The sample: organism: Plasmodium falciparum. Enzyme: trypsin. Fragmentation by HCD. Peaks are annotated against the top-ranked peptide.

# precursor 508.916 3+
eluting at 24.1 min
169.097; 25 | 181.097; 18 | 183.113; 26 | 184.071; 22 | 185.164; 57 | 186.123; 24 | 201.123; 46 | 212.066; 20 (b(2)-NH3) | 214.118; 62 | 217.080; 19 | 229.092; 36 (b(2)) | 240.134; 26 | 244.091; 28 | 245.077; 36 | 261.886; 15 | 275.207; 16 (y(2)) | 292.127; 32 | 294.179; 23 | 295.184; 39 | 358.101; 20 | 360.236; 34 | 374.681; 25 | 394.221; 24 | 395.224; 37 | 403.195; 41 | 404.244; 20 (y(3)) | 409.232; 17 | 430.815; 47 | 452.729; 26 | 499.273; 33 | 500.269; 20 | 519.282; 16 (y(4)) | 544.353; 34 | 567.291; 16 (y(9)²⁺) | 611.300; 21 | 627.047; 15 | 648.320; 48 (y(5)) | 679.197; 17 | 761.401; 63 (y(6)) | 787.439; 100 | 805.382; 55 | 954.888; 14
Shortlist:
1. NNYQMIIEDEKK (0.99)
Elemental formula: C65H105N17O23S | Monoisotopic mass: 1523.7290 Da | Intensity explained: 18% | Bond coverage: 7 of 11 | Precursor neutral mass: 1523.726 Da | Residues the ladder does not order: Q4-I6